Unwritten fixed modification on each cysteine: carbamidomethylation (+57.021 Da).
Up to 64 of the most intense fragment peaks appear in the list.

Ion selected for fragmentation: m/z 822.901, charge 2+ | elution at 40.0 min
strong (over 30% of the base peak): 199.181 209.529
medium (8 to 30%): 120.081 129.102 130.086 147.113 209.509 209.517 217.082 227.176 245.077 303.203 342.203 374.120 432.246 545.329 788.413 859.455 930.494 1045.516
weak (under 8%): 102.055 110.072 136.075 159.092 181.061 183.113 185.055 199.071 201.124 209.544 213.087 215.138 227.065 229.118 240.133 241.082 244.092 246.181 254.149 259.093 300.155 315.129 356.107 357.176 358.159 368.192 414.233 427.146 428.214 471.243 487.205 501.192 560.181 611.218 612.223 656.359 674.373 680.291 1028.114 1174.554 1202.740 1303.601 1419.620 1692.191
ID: LLDEEDAANELEGVK
Probability correct: 0.99
Other contenders: n/a
Modifications: none; Elemental formula: C69H113N17O29; Share of listed intensity explained: 73%; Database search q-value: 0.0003; Measured neutral mass: 1643.787 Da; Order taken from the database: none
Ion assignments: imm(E) at 102.06 | y1-H2O at 129.10 | y1-NH3 at 130.09 | y1 at 147.11 | a2 at 199.18 | internal LD-CO at 201.12 | internal DE-CO at 217.08 | internal DE-H2O at 227.07 | b2 at 227.18 | internal LD at 229.12 | internal EE-H2O at 241.08 | internal NE at 244.09 | internal DE at 245.08 | y2 at 246.18 | internal EE at 259.09 | internal LEG at 300.16 | y3 at 303.20 | internal ANE at 315.13 | b3 at 342.20 | internal DEE-H2O at 356.11 | internal NEL at 357.18 | internal LDE at 358.16 | internal DEE at 374.12 | y4-H2O at 414.23 | internal ANEL at 428.21 | y4 at 432.25 | b4 at 471.24 | internal LDEE at 487.21 | y5 at 545.33 | y6-H2O at 656.36 | y6 at 674.37 | y7 at 788.41 | y8 at 859.46 | y9 at 930.49 | y10 at 1045.52 | y11 at 1174.55 | y12 at 1303.60

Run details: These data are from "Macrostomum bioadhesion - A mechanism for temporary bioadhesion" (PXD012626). The sample was obtained from Macrostomum lignano. Sample details: strain: DV1. The protease here was trypsin. Recorded with HCD fragmentation (instrument: Q Exactive).